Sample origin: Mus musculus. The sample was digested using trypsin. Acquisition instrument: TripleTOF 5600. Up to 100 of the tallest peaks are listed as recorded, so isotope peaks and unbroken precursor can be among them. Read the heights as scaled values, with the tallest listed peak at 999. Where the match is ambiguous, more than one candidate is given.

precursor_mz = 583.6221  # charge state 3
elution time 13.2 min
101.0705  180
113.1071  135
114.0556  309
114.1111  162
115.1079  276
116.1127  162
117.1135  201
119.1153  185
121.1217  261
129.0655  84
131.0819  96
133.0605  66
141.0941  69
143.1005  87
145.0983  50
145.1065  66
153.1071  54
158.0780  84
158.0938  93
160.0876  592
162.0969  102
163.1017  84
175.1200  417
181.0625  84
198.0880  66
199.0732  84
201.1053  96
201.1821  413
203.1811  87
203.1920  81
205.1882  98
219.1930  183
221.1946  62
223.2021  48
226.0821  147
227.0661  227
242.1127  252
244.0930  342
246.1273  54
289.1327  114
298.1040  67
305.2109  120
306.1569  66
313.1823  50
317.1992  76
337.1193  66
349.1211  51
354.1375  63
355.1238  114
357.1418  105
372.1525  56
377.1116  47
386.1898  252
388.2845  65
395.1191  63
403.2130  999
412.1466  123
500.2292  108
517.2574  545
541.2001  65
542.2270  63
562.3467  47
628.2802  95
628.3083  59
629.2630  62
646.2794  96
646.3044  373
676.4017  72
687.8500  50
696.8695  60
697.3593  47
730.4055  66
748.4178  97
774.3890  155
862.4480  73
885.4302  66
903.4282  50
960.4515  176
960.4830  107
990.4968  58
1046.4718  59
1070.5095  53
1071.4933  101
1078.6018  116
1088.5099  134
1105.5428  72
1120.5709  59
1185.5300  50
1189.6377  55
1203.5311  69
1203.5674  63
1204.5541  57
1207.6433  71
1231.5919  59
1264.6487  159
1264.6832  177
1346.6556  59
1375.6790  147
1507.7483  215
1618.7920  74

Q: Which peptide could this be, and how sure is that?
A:
#1 [Acetyl]-AQDQGEK[iTRAQ8plex]ENPMR - firm

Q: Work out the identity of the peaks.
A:
  101.0705 immonium Q
  113.1071 reporter
  114.1111 reporter
  115.1079 reporter
  116.1127 reporter
  117.1135 reporter
  119.1153 reporter
  121.1217 reporter
  158.0938 y1-NH3
  175.1200 y1
  242.1127 b2
  289.1327 y2-NH3
  306.1569 y2
  357.1418 b3
  372.1525 int QDQ
  386.1898 y3-NH3
  403.2130 y3
  500.2292 y4-NH3
  517.2574 y4
  542.2270 b5
  628.2802 y5-H2O
  629.2630 y5-NH3
  646.3044 y5
  687.8500 y9-H2O(2+)
  696.8695 y9(2+)
  748.4178 int GEK[iTRAQ8plex]E
  1078.6018 y6
  1189.6377 y7-H2O
  1207.6433 y7
  1264.6487 y8
  1346.6556 b9
  1375.6790 y9-NH3
  1507.7483 y10
  1618.7920 y11-NH3

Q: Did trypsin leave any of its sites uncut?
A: 1, on the C-terminal side of K7.

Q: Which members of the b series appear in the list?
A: b2, b3, b5 and b9.